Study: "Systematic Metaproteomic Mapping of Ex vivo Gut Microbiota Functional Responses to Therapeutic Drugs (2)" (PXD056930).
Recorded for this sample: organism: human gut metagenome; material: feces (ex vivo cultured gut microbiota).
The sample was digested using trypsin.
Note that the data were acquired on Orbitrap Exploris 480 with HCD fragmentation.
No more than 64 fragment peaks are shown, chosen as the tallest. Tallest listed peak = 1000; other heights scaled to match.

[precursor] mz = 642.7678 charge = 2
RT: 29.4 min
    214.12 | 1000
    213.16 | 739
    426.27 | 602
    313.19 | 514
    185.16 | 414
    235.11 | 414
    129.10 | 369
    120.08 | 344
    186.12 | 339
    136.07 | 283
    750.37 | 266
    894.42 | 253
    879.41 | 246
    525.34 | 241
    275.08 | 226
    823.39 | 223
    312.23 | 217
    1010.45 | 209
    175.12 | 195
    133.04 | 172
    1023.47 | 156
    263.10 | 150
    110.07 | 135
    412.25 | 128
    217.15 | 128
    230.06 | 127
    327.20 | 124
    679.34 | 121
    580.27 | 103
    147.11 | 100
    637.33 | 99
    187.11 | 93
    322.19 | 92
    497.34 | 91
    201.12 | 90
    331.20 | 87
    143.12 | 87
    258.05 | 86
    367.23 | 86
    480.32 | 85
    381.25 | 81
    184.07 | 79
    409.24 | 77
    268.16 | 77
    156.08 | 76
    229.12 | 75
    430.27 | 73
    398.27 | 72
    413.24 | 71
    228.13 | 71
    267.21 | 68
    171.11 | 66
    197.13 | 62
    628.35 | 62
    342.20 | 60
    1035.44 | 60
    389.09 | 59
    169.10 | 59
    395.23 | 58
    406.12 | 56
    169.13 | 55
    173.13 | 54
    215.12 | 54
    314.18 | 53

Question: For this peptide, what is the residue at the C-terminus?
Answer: Arginine, i.e. R.

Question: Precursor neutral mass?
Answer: Subtract 1.00728 from the m/z and multiply the result by 2: 1283.521 Da.

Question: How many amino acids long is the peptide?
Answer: It has 10 residues.

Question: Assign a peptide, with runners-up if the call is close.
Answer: C(+57.02)NMEAVEEFR (99%)

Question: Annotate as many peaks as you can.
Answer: y1 at 175.12; y2 at 322.19; y4 at 580.27; y5 at 679.34; y6 at 750.37; y7 at 879.41; y8 at 1010.45; b2 at 275.08; b3 at 406.12; b2-NH3 at 258.05; b3-NH3 at 389.09; a1 at 133.04; imm. F at 120.08

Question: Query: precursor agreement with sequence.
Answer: Theoretical m/z 642.7710; mass error -5.0 ppm.